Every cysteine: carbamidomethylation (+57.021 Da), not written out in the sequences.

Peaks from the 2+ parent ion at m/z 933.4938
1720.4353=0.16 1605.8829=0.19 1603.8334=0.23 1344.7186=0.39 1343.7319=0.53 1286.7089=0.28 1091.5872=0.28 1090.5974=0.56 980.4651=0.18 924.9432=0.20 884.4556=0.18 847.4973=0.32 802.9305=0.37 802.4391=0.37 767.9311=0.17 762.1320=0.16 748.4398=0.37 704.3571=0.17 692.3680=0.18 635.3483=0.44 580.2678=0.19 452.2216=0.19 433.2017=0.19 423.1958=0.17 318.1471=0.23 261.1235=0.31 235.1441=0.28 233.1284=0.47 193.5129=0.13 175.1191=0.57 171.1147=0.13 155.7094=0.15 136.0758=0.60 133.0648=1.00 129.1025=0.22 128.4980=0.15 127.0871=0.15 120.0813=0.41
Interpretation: YVPYGPVNEVLPYLSR, probability 0.99
Mods: none
Calculated monoisotopic mass: 1864.9723 Da
Precursor mass error: +0.4 ppm
Share of listed intensity explained: 51%
Backbone bonds with an ion: 8 of 15
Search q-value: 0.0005
Assignments:
immonium Y 136.08
y1 175.12
internal PY-CO 233.13
a2 235.14
internal PY 261.12
internal PYG 318.15
b5 580.27
y5 635.35
y6 748.44
y14 2+ 802.44
y7 847.50
y9 1090.60
y11 1286.71
y12 1343.73
y14 1603.83

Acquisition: Proteins were digested with trypsin. The spectra were recorded on Q Exactive HF.